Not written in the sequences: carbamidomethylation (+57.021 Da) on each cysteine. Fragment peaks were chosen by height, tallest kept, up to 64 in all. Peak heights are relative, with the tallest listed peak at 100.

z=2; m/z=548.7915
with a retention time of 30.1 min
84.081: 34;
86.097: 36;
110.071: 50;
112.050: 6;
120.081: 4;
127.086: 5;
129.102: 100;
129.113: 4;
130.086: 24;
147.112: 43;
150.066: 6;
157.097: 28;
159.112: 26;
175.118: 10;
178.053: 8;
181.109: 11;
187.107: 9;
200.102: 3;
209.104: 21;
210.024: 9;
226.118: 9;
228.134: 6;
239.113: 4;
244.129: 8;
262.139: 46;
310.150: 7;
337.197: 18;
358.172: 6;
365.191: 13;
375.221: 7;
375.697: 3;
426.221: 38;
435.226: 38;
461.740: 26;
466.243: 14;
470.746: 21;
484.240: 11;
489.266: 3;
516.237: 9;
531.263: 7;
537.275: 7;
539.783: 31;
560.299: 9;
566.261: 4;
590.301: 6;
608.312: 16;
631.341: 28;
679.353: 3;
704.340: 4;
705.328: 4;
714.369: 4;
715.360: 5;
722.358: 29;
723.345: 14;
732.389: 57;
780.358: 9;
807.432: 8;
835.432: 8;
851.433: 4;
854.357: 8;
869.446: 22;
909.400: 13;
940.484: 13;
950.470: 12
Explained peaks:
mz,ion
147.112,y1
262.139,y2
375.221,y3
489.266,y4
560.299,y5
631.341,y6
732.389,y7
869.446,y8
435.226,y8^2
940.484,y9
470.746,y9^2
157.097,b2
228.134,b3
365.191,b4
466.243,b5
537.275,b6
608.312,b7
722.358,b8
835.432,b9
950.470,b10
130.086,y1-NH3
244.129,y2-H2O
714.369,y7-H2O
715.360,y7-NH3
851.433,y8-H2O
426.221,y8-H2O^2
461.740,y9-H2O^2
590.301,b7-H2O
704.340,b8-H2O
705.328,b8-NH3
129.102,a2
337.197,a4
539.783,precursor-H2O^2
181.109,AH-CO internal
209.104,AH internal
239.113,HT internal
310.150,AHT internal
358.172,TAAN internal
84.081,imm. K-NH3
86.097,imm. L/I
110.071,imm. H
Plausible peptides:
  GVAHTAANIDK (almost certain, 99%)
Formula: C46H77N15O16 | Bonds covered: 9 of 10 | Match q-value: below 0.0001 | Source protein: Polyphosphate glucokinase (RAM_13220, A0A9R0NUY5) | Protein positions: 76-86 | Measured neutral mass: 1095.568 Da

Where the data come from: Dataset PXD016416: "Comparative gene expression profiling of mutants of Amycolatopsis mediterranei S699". The sample under study is from Amycolatopsis mediterranei S699. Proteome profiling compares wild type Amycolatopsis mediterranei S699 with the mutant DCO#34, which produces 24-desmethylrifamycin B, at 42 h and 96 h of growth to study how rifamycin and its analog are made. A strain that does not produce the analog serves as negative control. Recorded for this sample: material: cells. Proteolysis was carried out with trypsin. Spectra from Q Exactive.